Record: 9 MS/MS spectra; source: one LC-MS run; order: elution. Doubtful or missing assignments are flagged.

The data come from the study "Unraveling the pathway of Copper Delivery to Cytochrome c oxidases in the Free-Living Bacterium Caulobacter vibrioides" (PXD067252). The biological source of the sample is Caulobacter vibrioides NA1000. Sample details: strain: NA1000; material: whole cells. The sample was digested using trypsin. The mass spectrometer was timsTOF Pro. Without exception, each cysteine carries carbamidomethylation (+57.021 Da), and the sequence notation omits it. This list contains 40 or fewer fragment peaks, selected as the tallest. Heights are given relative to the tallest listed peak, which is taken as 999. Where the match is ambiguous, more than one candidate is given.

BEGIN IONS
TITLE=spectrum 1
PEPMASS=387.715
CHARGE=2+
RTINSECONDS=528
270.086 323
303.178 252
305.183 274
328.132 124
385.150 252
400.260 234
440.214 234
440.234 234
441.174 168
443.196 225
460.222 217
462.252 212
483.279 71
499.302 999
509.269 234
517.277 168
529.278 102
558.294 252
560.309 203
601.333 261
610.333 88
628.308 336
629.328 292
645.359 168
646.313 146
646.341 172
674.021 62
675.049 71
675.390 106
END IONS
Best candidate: no confident match

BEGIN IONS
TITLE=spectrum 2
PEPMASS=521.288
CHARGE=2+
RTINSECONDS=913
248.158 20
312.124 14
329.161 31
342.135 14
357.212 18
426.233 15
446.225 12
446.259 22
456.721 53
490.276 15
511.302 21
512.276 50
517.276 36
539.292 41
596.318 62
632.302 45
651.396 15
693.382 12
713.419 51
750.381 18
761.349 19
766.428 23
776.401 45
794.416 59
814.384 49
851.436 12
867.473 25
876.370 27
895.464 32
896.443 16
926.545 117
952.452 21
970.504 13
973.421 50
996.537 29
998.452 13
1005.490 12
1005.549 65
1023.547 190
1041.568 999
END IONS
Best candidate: none found

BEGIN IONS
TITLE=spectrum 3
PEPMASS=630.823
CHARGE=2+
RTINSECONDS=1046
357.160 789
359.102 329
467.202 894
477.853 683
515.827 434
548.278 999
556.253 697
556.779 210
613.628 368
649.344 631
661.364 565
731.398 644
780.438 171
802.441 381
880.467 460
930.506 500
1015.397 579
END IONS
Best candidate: MQAQAAKDLER (0.75)
Assigned peaks:
y10-NH3++: 556.779
y6: 731.398
y7: 802.441
y8: 930.506

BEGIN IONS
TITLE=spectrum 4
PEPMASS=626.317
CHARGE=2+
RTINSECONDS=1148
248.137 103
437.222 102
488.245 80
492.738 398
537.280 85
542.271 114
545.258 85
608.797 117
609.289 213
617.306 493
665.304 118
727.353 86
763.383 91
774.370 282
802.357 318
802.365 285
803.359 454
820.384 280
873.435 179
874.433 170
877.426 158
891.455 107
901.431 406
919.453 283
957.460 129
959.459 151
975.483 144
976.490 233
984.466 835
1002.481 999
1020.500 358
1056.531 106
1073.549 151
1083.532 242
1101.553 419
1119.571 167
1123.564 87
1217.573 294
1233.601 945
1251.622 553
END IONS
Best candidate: not identified

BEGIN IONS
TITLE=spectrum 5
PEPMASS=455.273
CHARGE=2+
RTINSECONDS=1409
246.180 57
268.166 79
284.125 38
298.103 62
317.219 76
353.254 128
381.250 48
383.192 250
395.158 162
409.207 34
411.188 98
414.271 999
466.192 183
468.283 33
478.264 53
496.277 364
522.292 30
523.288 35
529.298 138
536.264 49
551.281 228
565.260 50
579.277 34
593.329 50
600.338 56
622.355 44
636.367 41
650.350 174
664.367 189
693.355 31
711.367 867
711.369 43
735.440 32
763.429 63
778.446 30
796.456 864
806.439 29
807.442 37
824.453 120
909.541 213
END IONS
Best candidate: unknown

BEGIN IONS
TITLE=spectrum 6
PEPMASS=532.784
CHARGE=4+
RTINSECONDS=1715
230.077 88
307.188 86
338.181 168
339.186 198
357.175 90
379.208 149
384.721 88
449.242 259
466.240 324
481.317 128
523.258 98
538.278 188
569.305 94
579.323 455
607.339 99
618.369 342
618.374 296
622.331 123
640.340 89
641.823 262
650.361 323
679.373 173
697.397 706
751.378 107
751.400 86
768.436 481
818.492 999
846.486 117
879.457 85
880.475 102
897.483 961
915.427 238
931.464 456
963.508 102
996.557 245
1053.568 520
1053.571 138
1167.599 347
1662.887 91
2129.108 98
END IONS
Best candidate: unassigned

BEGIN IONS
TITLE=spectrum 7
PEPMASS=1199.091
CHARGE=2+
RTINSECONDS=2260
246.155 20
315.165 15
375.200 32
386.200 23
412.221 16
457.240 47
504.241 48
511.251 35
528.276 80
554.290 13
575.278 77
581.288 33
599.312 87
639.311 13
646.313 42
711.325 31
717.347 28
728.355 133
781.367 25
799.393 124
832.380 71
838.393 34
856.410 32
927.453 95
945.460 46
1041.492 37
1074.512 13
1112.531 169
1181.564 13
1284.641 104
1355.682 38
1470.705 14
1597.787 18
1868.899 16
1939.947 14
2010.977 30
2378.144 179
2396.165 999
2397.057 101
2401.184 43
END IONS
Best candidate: unassigned
Part of the spectrum fits: TNVAAAAEAGANAPLEIDAAAEEAR/2 at m/z 1198.59, with y2 246.155, b3 315.165, y3 375.200, b5 457.240, y4 504.241, b6 528.276, y5 575.278, b7 599.312, y6 646.313, y7 717.347, b8 728.355, b9 799.393, y8 832.380, b10 856.410, b11 927.453, y9 945.460, b12 1041.492, y10 1074.512, b13 1112.531, y12 1284.641, y13 1355.682, y16 1597.787, y19 1868.899, y20 1939.947, y21 2010.977

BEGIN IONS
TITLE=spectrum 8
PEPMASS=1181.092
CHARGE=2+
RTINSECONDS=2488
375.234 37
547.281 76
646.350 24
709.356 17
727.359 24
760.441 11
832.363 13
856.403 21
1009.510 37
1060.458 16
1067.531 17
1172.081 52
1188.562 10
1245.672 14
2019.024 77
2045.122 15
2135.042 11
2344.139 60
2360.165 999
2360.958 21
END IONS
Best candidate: not identified

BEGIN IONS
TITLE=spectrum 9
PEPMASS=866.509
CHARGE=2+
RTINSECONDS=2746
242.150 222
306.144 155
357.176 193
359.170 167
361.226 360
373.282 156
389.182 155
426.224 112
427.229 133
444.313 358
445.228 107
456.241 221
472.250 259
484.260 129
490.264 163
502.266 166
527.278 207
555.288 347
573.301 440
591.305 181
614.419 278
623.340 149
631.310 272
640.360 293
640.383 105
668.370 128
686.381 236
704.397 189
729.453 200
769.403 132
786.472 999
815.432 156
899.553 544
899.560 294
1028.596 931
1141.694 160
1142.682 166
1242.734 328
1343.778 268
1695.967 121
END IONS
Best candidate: unassigned